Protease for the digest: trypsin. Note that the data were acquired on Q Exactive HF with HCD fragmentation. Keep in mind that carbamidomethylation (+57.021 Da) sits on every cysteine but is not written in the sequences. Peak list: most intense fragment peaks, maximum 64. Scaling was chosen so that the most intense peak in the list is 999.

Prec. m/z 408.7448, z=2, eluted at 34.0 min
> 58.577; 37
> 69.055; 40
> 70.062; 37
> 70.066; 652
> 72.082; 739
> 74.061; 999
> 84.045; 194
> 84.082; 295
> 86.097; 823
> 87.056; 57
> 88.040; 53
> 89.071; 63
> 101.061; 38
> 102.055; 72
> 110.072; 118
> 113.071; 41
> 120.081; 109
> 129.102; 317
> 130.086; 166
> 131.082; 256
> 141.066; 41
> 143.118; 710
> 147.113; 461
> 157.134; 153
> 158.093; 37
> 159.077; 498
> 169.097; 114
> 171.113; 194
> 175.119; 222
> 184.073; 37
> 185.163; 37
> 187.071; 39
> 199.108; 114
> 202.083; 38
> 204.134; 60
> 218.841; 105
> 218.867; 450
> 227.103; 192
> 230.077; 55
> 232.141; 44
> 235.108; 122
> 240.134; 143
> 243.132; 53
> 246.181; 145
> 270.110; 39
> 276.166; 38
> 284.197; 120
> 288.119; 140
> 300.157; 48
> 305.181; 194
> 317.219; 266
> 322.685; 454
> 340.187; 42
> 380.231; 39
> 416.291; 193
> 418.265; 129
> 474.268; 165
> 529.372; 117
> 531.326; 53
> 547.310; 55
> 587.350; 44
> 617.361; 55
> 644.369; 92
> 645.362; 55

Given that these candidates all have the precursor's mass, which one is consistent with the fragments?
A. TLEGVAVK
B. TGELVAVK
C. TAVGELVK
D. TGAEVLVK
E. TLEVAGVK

Best fit: B
The matched b and y ions number 4 for A, 7 for B, 2 for C, 3 for D and 2 for E.

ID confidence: confident
Labelled peaks: a1 = 74.061 | Imm-L/I = 86.097 | Imm-V = 72.082 | internal VA-CO = 143.118 | b2 = 159.077 | y1 = 147.113 | y1-H2O = 129.102 | Imm-K-NH3 = 84.082 | y3 = 317.219 | a2 = 131.082 | Imm-E-H2O = 84.045 | internal VA = 171.113 | y4 = 416.291 | y1-NH3 = 130.086 | y2 = 246.181 | b3 = 288.119 | internal LVA = 284.197 | y5 = 529.372 | Imm-E = 102.055 | internal EL = 243.132 | internal GEL = 300.157 | b2-H2O = 141.066 | b3-H2O = 270.110 | internal GE = 187.071